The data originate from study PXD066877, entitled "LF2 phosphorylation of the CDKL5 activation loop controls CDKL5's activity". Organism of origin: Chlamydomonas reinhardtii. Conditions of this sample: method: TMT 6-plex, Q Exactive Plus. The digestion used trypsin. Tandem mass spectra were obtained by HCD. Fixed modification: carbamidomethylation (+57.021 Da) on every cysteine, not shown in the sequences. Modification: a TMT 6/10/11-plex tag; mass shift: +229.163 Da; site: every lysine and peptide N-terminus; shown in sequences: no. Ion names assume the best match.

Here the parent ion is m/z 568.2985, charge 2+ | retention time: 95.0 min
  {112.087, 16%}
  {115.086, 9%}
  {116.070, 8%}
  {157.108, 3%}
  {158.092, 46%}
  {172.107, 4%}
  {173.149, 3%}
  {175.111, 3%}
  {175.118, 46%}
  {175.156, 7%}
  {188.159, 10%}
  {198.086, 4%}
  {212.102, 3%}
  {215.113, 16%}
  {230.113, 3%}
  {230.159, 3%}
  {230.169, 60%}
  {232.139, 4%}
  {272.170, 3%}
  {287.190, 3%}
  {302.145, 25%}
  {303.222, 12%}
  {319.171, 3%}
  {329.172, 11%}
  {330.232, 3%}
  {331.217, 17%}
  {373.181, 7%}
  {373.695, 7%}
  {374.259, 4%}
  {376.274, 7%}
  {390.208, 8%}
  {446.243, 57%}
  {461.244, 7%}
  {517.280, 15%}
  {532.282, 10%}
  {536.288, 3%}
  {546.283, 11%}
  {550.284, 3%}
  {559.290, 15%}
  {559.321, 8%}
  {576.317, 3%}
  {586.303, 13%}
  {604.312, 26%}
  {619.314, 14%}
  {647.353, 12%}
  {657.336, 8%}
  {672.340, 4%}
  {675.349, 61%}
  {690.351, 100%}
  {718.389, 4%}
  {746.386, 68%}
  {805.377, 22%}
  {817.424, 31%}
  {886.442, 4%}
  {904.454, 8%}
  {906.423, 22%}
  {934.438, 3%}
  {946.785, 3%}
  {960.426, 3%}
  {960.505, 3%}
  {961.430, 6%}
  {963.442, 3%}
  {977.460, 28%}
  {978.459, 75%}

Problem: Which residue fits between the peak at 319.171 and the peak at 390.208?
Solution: gap=71.037; residue=alanine (A); residue mass=71.037

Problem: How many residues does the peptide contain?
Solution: 10 residues long.

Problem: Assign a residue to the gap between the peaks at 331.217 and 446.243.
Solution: Peak-to-peak difference 115.026; matches aspartate (D), residue mass 115.027.

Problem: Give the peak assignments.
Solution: 175.12 is y1, 232.14 is y2, 319.17 is y3, 390.21 is y4, 461.24 is y5, 532.28 is y6, 619.31 is y7, 690.35 is y8, 805.38 is y9, 331.22 is b1, 446.24 is b2, 517.28 is b3, 604.31 is b4, 675.35 is b5, 746.39 is b6, 817.42 is b7, 904.45 is b8, 157.11 is y1-H2O, 158.09 is y1-NH3, 215.11 is y2-NH3, 302.15 is y3-NH3, 373.18 is y4-NH3, 672.34 is y8-H2O, 586.30 is b4-H2O, 657.34 is b5-H2O, 886.44 is b8-H2O, 303.22 is a1, 576.32 is a4, 647.35 is a5, 718.39 is a6, 559.29 is prec-H2O(2+), 212.10 is internal ASA-H2O, 230.11 is internal ASA, 112.09 is Imm-R-NH3, 230.17 is tag ion

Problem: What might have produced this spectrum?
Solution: TDASAAASGR (prob. 0.99)

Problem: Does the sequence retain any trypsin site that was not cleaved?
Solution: None were missed.

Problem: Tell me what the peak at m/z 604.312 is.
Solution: The peak at m/z 604.312 is the ion b4, which here means the first 4 residues (TDAS), charge 1+.

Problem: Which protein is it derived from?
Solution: CFA20 domain-containing protein (CHLRE_06g309750v5, A0A2K3DRK1), residues 718 to 727.

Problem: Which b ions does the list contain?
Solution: b1, b2, b3, b4, b5, b6, b7 and b8.